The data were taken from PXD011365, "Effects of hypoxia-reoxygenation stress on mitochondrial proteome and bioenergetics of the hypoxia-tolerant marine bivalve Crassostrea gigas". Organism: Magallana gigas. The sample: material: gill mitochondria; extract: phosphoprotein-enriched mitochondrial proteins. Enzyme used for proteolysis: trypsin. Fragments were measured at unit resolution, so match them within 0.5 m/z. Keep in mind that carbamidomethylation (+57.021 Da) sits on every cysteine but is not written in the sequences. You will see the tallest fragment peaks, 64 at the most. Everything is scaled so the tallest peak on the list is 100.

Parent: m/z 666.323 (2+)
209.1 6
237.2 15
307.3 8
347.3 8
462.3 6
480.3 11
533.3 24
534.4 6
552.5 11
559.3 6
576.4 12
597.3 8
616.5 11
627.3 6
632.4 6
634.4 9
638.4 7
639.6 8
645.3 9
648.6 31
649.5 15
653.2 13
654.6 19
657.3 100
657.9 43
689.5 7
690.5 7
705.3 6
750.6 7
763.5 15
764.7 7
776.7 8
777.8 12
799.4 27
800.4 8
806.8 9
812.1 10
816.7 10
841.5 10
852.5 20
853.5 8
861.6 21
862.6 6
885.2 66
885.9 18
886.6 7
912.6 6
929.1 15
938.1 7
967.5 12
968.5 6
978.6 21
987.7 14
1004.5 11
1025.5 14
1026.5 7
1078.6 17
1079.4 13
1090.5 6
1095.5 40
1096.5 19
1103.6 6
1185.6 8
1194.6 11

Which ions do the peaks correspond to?
- y2, 307.3
- y4, 533.3
- y5, 648.6
- y6, 705.3
- y7, 852.5
- y8, 967.5
- y9, 1095.5
- y10, 1194.6
- b2, 237.2
- b4, 480.3
- b5, 627.3
- b7, 799.4
- b8, 912.6
- b9, 1025.5
- b10, 1185.6
- y9-NH3, 1078.6
- b3-H2O, 347.3
- b4-H2O, 462.3
- a2, 209.1
- precursor-H2O^2, 657.3
- y4 iso1, 534.4
- y5 iso1, 649.5
- b7 iso1, 800.4
- y7 iso1, 853.5
- y8 iso1, 968.5
- b9 iso1, 1026.5
- y9-NH3 iso1, 1079.4
- y9 iso1, 1096.5

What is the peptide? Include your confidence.
HVQDFGDLLCK (confidence 99%)

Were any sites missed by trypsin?
Missed cleavages: none.

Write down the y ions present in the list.
y2, y4, y5, y6, y7, y8, y9 and y10.

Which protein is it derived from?
Phospholipid-transporting ATPase (CGI_10023758, K1QAT2), residues 798 to 808 (other genes whose proteins hold it: 1).

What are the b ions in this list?
b2, b4, b5, b7, b8, b9 and b10.